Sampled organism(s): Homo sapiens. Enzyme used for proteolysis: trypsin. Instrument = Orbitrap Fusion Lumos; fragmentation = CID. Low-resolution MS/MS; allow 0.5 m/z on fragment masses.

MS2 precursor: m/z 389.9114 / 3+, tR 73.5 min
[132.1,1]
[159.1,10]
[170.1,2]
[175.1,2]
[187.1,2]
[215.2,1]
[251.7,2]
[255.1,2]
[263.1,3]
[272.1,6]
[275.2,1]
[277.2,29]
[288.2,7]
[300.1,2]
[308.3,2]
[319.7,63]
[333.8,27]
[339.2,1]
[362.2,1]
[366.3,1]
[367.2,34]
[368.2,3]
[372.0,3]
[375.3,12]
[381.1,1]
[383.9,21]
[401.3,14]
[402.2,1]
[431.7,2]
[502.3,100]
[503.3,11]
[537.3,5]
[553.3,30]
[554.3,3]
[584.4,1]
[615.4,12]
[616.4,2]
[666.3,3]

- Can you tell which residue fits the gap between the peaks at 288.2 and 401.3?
  The interval measures 113.1 and matches leucine or isoleucine (L/I), residue mass 113.1.

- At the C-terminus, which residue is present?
  R = arginine.

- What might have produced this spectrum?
  (tmt)-HWITIIR
Confidence in the match: 99%
Runners-up: none found

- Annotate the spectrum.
  159.1 is immonium W, 277.2 is b2^2, 288.2 is y2, 308.3 is y5^2, 333.8 is b3^2, 367.2 is b1, 368.2 is b1 M+1, 375.3 is b4-H2O^2, 383.9 is precursor-H2O^3, 401.3 is y3, 402.2 is y3 M+1, 431.7 is b5-H2O^2, 502.3 is y4, 503.3 is y4 M+1, 553.3 is b2, 554.3 is b2 M+1, 615.4 is y5, 616.4 is y5 M+1, 666.3 is b3

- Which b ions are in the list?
  b1, b2 and b3.

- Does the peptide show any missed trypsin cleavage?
  None.

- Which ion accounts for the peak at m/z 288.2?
  m/z 288.2, ion y2, the last 2 residues (IR), charge 1+.